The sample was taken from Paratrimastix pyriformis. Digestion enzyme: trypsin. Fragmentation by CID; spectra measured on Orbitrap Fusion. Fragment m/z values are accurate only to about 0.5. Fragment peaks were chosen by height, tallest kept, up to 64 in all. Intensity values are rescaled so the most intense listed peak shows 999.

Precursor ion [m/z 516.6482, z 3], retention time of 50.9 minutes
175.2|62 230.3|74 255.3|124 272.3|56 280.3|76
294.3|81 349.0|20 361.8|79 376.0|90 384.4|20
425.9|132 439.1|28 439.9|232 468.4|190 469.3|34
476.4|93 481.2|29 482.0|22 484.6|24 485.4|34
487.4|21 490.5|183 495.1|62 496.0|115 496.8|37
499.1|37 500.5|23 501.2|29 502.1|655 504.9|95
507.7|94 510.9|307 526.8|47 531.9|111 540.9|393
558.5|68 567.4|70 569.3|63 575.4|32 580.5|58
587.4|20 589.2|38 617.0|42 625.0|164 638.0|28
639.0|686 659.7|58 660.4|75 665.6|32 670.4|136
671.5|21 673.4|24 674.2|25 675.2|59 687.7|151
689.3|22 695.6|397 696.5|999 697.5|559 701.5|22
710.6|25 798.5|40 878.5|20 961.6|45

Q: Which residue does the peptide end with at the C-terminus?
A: Arginine (R).

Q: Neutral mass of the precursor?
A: Result 1546.923 Da; calc: (m/z − 1.00728) × 3.

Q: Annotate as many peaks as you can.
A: 175.2 (y1), 255.3 (y2-NH3), 272.3 (y2), 294.3 (b1^2+), 376.0 (b2^2+), 439.9 (b3^2+), 468.4 (y4), 469.3 (y4 M+1), 490.5 (b4^2+), 510.9 (parent-H2O^3+), 531.9 (b5-H2O^2+), 540.9 (b5^2+), 569.3 (y5), 587.4 (b1), 639.0 (b7^2+), 670.4 (y6), 671.5 (y6 M+1), 687.7 (b8^2+), 798.5 (y7), 878.5 (b3)

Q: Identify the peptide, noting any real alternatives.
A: (+229.16)-K(+229.16)YQTTPVPR
Reliability: 99%

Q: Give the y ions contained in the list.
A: y1, y2, y4, y5, y6 and y7.

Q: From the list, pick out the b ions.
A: b1, b2, b3, b4, b5, b7 and b8.

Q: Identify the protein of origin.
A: Nitroreductase family protein (PAPYR_8717, A0ABQ8UFL9), residues 71 to 79.

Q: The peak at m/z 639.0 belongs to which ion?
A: m/z 639.0 represents b7^2+, namely the first 7 residues (KYQTTPV), charge 2+.